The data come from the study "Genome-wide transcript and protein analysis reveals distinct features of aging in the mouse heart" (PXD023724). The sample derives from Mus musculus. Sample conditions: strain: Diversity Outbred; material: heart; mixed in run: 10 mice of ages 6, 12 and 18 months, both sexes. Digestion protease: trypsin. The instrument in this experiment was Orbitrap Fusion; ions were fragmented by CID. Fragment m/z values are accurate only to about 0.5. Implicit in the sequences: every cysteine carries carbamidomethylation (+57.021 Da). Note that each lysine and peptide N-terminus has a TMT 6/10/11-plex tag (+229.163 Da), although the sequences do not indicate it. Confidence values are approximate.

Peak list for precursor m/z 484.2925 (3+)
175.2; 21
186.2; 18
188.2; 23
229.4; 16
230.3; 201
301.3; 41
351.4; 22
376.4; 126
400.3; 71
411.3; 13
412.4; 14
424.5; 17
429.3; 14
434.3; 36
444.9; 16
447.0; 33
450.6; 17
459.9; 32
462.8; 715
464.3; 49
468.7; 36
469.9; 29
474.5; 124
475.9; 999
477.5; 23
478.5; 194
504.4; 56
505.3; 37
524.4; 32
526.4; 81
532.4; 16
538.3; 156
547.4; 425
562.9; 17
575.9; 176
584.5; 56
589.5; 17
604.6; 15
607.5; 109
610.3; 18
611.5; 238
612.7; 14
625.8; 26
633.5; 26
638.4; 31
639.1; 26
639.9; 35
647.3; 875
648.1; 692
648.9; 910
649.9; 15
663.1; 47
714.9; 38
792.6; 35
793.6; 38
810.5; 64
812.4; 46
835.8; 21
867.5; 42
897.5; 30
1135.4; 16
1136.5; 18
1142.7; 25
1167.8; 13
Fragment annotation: none made
Best match: unassigned
Measured neutral mass: 1449.856 Da